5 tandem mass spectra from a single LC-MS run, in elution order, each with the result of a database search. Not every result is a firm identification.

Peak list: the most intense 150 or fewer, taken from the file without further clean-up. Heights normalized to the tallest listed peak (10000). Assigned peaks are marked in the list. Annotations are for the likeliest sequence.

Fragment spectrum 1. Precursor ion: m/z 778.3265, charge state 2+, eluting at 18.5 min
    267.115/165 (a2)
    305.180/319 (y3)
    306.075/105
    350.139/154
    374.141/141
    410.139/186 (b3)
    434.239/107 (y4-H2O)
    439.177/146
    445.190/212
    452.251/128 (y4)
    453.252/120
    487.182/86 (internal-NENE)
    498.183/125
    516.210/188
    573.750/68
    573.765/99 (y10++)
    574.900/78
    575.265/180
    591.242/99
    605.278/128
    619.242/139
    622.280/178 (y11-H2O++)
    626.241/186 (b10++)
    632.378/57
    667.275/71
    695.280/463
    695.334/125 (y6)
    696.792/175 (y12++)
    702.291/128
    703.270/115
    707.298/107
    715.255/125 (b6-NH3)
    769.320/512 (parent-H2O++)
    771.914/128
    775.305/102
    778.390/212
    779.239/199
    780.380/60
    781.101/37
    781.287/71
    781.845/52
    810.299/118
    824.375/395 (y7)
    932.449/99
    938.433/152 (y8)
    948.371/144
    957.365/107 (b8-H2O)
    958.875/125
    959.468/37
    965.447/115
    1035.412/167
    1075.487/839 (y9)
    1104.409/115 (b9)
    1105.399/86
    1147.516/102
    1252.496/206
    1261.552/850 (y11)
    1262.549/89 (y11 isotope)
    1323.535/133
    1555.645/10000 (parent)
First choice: YMDAHNENEFASK
Posterior probability: 99%

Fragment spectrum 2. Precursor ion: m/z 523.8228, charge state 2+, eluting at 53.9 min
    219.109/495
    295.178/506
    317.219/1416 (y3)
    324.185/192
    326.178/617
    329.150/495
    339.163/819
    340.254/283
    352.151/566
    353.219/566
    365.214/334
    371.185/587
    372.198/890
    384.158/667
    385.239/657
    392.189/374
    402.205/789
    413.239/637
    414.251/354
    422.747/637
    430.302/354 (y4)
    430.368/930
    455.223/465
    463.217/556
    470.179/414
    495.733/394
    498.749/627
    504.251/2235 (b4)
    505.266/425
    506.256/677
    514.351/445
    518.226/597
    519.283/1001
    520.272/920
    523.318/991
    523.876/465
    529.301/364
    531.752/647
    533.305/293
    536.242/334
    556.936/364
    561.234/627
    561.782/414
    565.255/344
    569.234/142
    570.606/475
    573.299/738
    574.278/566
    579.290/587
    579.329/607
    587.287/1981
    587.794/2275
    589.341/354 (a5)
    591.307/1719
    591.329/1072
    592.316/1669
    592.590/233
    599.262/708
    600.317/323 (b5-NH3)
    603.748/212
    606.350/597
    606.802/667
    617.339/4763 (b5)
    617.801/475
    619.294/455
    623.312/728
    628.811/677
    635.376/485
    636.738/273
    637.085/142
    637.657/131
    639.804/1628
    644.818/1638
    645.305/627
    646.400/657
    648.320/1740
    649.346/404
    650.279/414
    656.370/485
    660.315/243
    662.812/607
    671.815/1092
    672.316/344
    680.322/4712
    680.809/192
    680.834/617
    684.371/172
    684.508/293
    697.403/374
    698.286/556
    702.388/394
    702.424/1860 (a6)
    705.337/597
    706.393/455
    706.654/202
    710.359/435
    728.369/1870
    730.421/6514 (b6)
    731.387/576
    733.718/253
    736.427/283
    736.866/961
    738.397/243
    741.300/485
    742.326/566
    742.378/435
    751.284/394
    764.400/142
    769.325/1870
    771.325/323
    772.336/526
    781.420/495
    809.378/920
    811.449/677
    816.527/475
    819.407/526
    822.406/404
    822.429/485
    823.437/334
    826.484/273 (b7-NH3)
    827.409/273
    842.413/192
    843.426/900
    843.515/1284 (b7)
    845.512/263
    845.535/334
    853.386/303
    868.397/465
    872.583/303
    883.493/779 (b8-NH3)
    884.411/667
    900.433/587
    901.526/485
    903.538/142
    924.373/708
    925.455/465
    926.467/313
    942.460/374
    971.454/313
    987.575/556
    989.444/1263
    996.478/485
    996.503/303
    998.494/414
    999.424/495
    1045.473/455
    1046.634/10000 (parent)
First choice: RAFEIILGK
Posterior probability: 98%

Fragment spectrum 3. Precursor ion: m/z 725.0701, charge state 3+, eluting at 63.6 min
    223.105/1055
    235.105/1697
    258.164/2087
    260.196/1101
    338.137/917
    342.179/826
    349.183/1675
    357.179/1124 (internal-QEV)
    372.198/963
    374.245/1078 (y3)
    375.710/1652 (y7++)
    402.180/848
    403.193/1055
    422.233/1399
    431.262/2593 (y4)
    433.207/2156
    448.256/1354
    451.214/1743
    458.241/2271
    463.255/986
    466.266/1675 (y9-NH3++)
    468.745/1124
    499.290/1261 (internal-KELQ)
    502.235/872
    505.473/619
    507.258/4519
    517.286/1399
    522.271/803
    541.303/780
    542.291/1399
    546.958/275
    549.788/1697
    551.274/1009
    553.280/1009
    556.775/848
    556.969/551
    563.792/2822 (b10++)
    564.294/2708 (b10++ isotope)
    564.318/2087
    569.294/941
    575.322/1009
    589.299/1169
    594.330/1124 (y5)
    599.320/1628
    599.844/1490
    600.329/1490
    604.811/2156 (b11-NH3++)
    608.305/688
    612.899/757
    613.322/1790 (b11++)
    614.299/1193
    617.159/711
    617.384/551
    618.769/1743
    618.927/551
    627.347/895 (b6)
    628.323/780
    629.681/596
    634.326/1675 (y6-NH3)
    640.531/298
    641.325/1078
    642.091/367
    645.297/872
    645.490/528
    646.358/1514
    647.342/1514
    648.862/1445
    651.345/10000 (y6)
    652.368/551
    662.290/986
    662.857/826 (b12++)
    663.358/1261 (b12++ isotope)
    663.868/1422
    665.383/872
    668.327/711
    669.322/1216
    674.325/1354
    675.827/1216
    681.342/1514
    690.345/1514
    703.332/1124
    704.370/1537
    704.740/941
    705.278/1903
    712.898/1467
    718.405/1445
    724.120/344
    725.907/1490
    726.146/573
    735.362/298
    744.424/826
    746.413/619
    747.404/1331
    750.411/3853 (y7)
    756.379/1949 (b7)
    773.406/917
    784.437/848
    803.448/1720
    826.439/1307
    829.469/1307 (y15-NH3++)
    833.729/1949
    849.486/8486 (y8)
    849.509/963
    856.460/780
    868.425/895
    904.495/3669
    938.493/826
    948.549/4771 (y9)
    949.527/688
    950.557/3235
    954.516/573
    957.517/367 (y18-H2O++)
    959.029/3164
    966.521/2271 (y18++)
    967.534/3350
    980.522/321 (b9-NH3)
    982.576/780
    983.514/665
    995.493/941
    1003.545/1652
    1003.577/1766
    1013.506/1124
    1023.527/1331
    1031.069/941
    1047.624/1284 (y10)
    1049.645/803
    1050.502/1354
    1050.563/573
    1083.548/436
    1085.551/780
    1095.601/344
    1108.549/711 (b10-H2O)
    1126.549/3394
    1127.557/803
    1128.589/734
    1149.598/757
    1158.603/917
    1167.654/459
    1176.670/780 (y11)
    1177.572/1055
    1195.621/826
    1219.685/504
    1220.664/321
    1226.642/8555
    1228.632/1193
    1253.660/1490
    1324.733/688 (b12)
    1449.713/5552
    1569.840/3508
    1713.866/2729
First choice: LQEAGKELQEVVVVGYGVQK
Posterior probability: 99%

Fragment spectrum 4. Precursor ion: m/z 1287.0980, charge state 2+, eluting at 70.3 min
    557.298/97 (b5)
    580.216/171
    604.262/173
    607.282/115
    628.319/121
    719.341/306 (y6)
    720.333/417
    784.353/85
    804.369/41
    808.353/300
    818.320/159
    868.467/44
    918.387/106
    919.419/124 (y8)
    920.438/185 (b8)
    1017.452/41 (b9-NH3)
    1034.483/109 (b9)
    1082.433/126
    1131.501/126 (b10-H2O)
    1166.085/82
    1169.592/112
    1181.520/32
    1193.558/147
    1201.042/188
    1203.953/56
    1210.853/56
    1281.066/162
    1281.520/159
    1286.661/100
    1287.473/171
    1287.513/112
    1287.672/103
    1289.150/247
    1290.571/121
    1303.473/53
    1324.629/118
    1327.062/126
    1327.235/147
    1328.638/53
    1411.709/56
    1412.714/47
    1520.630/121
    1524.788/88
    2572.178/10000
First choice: SILNEYEANDTIQYAEPC(cam)LSDK
Posterior probability: 60%
Close rivals: something unlisted - 40%

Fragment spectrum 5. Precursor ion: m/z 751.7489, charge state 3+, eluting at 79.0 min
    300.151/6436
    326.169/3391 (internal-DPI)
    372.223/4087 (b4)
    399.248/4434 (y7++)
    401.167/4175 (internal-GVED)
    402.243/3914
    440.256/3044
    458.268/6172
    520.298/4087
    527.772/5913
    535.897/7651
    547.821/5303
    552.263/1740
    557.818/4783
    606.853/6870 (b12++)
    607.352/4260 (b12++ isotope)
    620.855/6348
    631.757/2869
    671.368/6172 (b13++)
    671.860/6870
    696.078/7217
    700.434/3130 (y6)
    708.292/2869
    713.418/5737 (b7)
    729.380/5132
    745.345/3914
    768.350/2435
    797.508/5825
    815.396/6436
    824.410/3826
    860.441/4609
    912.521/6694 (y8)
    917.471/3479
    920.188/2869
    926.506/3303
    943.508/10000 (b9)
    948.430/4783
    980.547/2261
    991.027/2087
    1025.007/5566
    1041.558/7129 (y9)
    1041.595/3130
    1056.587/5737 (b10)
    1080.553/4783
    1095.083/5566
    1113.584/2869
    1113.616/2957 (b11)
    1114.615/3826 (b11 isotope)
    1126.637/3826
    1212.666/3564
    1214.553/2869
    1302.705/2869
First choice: KAATEVLETLGVEDPILDIAR
Posterior probability: 90%

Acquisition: Origin (species): Flavobacterium johnsoniae. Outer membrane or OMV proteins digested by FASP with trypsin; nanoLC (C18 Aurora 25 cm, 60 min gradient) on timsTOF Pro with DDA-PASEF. Experimental condition: medium: CYE medium. Digestion of the proteins employed trypsin. The data come from timsTOF Pro.